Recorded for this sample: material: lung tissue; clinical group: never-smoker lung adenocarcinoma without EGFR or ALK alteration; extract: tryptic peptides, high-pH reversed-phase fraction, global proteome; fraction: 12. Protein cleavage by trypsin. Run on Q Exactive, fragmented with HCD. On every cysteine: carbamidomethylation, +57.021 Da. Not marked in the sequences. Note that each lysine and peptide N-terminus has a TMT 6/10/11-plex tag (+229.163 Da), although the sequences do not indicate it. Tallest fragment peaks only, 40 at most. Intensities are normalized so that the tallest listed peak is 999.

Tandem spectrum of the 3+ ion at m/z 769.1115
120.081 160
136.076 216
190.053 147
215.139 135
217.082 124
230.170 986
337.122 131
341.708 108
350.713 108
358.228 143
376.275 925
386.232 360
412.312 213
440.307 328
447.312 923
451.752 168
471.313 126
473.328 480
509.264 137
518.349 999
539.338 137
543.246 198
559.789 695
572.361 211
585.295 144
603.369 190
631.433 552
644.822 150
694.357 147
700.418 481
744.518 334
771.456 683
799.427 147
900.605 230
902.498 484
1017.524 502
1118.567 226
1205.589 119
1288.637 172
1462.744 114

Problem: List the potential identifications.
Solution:
1. QLTQAMDTSTVGVLLAAK (prob. 0.99)

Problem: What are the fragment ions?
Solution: internal LT 215.139; internal DT 217.082; intact tag 230.170; b1 358.228; y1 376.275; y2 447.312; b2 471.313; y3 518.349; b3 572.361; y4 631.433; b4 700.418; y5 744.518; b5 771.456; y7 900.605; b6 902.498; b7 1017.524; b8 1118.567; b10-H2O 1288.637; b12 1462.744

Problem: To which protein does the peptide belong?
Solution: Protein transport protein Sec31A (SEC31A, O94979), residues 732 to 749.

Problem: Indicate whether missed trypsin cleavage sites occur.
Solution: None were missed.

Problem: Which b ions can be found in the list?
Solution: b1, b2, b3, b4, b5, b6, b7, b8 and b12.

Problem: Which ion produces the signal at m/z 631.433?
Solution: m/z 631.433 is labelled y4, which refers to the last 4 residues (LAAK), charge 1+.